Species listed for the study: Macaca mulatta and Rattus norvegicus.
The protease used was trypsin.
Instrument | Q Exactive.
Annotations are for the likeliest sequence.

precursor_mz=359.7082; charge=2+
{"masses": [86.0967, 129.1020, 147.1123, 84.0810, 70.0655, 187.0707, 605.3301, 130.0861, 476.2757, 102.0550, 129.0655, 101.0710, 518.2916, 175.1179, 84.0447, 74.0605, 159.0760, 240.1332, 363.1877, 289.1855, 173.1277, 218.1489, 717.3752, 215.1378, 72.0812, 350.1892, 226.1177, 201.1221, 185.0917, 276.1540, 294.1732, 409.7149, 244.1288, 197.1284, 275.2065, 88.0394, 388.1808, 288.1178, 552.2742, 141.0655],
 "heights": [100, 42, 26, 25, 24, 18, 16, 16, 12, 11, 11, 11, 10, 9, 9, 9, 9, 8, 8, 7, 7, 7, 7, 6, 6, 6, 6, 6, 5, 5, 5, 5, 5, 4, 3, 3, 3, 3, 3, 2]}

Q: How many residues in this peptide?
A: Residue count: 7.

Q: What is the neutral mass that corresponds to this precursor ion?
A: The m/z less the proton mass (1.00728), all multiplied by 2, is 717.402 Da.

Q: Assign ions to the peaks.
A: y1 +K 147.1123, y2 +A 218.1489, y3 +A 289.1855, y5 +TQ 518.2916, b2 +LS 201.1221, y1-H2O 129.1020, y1-NH3 130.0861, a2 173.1277, int(STQA) 388.1808, imm(T) 74.0605, imm(Q-NH3) 84.0447, imm(K-NH3) 84.0810, imm(L/I) 86.0967, imm(Q) 101.0710

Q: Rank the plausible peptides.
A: LSTQAAK (high, 99%)